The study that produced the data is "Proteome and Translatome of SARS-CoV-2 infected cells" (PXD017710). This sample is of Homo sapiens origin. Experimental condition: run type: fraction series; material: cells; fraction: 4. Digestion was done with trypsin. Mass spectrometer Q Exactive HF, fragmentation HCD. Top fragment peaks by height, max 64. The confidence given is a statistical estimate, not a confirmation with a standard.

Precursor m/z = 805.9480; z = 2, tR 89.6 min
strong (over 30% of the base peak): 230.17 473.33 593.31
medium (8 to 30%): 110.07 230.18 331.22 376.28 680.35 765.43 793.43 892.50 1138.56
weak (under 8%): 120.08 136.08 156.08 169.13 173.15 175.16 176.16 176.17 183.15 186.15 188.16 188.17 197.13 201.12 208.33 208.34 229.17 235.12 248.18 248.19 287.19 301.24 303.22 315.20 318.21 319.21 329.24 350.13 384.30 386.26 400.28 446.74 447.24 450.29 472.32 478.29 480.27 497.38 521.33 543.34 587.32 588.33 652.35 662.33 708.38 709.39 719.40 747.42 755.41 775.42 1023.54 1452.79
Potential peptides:
1) (tmt)-TFDSIVMDPK(tmt): 99%
PTMs: a TMT 6/10/11-plex tag on the N-terminus and a TMT 6/10/11-plex tag on K10
Calculated mass: 1609.8791 Da
Precursor error: +1.4 ppm
Cleavages seen: 9 of 9
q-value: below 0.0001
Source protein: Protein disulfide-isomerase A4 (PDIA4, P13667)
Protein's organism: Homo sapiens
Neutral mass: 1609.881 Da
Labelled peaks: 120.08 = Imm-F | 201.12 = internal SI | 230.17 = tag ion | 303.22 = a1 | 331.22 = b1 | 350.13 = internal FDS | 376.28 = y1 | 450.29 = a2 | 473.33 = y2 | 478.29 = b2 | 593.31 = b3 | 652.35 = a4 | 662.33 = b4-H2O | 680.35 = b4 | 719.40 = y4 | 765.43 = a5 | 775.42 = b5-H2O | 793.43 = b5 | 892.50 = b6 | 1023.54 = b7 | 1138.56 = b8